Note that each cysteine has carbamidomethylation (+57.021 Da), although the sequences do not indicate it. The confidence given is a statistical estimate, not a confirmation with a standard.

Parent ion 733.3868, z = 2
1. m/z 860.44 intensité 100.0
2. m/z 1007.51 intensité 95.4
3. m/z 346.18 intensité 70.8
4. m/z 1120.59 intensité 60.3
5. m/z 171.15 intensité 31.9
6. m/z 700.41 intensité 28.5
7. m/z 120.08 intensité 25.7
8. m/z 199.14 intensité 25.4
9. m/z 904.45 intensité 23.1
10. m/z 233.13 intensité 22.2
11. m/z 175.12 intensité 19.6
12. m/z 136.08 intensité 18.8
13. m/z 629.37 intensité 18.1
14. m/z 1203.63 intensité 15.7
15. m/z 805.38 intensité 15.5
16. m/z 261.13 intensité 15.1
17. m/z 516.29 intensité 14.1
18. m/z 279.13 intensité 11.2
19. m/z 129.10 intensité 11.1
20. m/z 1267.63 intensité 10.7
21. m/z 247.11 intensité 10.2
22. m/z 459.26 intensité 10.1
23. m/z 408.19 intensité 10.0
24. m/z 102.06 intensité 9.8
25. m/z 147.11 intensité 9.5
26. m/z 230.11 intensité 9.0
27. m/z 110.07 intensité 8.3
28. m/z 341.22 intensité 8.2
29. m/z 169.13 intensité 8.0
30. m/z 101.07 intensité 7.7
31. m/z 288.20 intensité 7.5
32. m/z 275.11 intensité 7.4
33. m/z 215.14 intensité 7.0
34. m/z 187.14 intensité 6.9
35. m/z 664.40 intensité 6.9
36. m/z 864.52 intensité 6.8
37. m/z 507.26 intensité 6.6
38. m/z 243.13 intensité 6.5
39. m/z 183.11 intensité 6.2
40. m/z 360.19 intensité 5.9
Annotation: 175.12 y1 +R; 288.20 y2 +I; 516.29 y4 +NN; 629.37 y5 +L; 700.41 y6 +A; 860.44 y7 +C; 1007.51 y8 +F; 1120.59 y9 +L; 1267.63 y10 +M[Oxidation]; 199.14 b2 +VV; 346.18 b3 +M[Oxidation]; 459.26 b4 +L; 1203.63 y10-CH4SO; 171.15 a2; 233.13 int. M[Oxidation]L-CO; 247.11 int. VM[Oxidation]; 261.13 int. M[Oxidation]L; 360.19 int. VM[Oxidation]L; 408.19 int. M[Oxidation]LF; 507.26 int. VM[Oxidation]LF; 120.08 immonium F
Call: VVM[Oxidation]LFCALNNIR
Certainty: 0.99
Calculated mass: 1464.7581 Da
Intensity explained: 76%
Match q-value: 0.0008
Precursor neutral mass: 1464.759 Da
Order taken from the database: none

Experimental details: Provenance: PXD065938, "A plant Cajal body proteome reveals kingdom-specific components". Source organism: Nicotiana benthamiana. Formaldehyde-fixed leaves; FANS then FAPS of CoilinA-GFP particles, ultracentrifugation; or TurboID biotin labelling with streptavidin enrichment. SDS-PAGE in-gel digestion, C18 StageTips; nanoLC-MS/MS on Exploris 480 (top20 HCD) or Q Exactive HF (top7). Experimental condition: material: leaf; extract: streptavidin-enriched biotinylated proteins; treatment: biotin labelling; method: Q Exactive HF, top7; pooled peak list. Proteins were proteolysed with trypsin. Note that fragments of known charge are reported as if singly charged.